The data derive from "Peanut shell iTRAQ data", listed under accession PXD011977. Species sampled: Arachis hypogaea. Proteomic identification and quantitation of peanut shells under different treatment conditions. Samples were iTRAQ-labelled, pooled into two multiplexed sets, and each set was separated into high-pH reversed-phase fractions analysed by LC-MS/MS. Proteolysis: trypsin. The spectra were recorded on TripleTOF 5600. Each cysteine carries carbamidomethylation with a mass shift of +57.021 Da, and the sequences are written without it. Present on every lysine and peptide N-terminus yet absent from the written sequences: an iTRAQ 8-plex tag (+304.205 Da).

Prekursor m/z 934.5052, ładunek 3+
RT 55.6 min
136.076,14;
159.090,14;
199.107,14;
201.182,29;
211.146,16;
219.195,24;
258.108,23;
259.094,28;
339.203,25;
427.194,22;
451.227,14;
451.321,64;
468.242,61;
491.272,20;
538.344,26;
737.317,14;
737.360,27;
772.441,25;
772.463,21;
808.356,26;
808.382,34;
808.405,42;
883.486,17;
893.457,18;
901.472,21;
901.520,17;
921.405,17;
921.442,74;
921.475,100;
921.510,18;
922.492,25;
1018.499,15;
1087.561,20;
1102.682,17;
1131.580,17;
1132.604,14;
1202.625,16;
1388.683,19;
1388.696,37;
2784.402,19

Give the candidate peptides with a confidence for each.
1) ADMDALPLQELVNWEYASK - 0.99

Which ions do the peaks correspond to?
136.076 = immonium Y, 159.090 = immonium W, 451.321 = y1, 468.242 = internal PLQE, 491.272 = b2, 538.344 = y2, 772.441 = y4, 808.382 = b5, 883.486 = y5-H2O, 893.457 = a6, 901.472 = y5, 921.475 = b6, 1018.499 = b7, 1087.561 = y6, 1131.580 = b8, 1388.696 = b10